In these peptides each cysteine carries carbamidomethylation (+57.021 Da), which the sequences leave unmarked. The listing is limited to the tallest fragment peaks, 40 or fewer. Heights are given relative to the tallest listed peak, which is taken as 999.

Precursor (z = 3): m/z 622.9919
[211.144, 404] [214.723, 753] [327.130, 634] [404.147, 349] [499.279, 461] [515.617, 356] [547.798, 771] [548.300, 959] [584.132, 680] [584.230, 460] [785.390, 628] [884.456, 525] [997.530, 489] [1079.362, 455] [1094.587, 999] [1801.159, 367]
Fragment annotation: LP internal at 211.144; b3-H2O at 327.130; y8 2+ at 499.279; y9 2+ at 547.798; y9 2+ M+1 at 548.300; y6 at 785.390; y7 at 884.456; y8 at 997.530; y9 at 1094.587
Interpretation: ETNLDSLPLVDTHSK[Acetyl]R
ID confidence: 90%
Modified residues: acetylation on K15 | Precursor mass error: +3.0 ppm | Share of listed intensity explained: 63% | Cleavages seen: 4 of 15 | Observed mass: 1865.954 Da | Stretches of unproven order: E1-L7, D11-R16

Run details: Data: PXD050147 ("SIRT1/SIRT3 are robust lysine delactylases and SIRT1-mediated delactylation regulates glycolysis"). Material from Homo sapiens was analysed. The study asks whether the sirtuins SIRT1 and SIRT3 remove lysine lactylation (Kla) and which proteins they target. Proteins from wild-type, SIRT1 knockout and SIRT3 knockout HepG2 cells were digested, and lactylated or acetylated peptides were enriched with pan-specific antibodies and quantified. Experimental condition: strain: HepG2; material: cells; health: hepatoblastoma; genotype: wild type; extract: lysine acetylation peptide enrichment (pan anti-Kac). Proteins were cut into peptides with trypsin. Data were collected with HCD fragmentation on Q Exactive HF.